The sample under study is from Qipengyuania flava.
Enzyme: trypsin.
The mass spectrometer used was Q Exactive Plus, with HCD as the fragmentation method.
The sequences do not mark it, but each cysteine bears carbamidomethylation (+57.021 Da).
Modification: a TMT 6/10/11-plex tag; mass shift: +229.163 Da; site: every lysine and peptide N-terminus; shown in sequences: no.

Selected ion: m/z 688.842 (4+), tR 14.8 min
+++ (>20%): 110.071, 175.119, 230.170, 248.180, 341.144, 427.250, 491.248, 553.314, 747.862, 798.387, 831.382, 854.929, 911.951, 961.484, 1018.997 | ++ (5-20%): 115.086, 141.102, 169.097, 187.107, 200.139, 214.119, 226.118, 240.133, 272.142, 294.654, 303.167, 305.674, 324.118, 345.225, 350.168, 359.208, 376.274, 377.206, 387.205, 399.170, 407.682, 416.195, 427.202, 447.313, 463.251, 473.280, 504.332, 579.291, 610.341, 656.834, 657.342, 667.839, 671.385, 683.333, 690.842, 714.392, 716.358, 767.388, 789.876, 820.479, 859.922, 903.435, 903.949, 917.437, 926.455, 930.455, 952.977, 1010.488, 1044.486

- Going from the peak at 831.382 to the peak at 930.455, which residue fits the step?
  Difference 99.073, in line with valine (V) (residue mass 99.068).

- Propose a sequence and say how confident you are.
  {"M(ox)NPQDVNLTNCDREPIHQLGR": 0.99}

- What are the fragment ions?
  110.071: immonium H, 175.119: y_1, 214.119: internal VN, 226.118: internal PQ, 230.170: tag ion, 305.674: y_5²⁺, 341.144: internal PQD, 345.225: y_3, 377.206: b_1, 427.250: b_2-CH4SO, 463.251: a_2, 473.280: y_4, 491.248: b_2, 553.314: y_9²⁺, 610.341: y_5, 690.842: y_11²⁺, 716.358: b_4, 747.862: y_12²⁺, 767.388: b_5-CH4SO, 789.876: y_13-NH3²⁺, 798.387: y_13²⁺, 820.479: y_7, 831.382: b_5, 854.929: y_14²⁺, 903.435: y_15-NH3²⁺, 911.951: y_15²⁺, 930.455: b_6, 952.977: y_16-NH3²⁺, 961.484: y_16²⁺, 1010.488: y_17-NH3²⁺, 1018.997: y_17²⁺, 1044.486: b_7